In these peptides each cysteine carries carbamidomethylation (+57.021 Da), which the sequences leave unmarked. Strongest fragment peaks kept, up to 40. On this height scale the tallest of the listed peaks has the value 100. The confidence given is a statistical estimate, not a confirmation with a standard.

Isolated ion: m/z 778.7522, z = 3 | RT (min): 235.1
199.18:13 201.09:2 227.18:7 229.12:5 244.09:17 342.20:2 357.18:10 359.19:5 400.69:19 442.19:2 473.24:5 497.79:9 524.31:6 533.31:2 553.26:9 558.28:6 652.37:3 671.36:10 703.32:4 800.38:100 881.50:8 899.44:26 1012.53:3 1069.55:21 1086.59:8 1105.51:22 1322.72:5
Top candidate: ILDDTLPLLAEAGIVPTENPDK - confident, 99%
Chemical formula: C104H172N24O36
Calculated mass: 2333.2366 Da
Share of listed intensity explained: 81%
Bond coverage: 12 of 21
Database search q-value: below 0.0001
Taxon: Pseudomonas putida
Fragment matches:
| m/z | ion |
|---|---|
| 359.19 | y(3) |
| 473.24 | y(4) |
| 703.32 | y(6) |
| 800.38 | y(7) |
| 400.69 | y(7)(2+) |
| 899.44 | y(8) |
| 1012.53 | y(9) |
| 1069.55 | y(10) |
| 227.18 | b(2) |
| 342.20 | b(3) |
| 558.28 | b(5) |
| 671.36 | b(6) |
| 881.50 | b(8) |
| 1322.72 | b(13) |
| 199.18 | a(2) |
| 201.09 | internal AE |
| 229.12 | internal LD |
| 244.09 | internal EN |
| 442.19 | internal PTEN |
| 524.31 | internal PLLAE |

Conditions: Taxon: Pseudomonas putida KT2440. Protease used: trypsin. Data acquired on LTQ Orbitrap XL.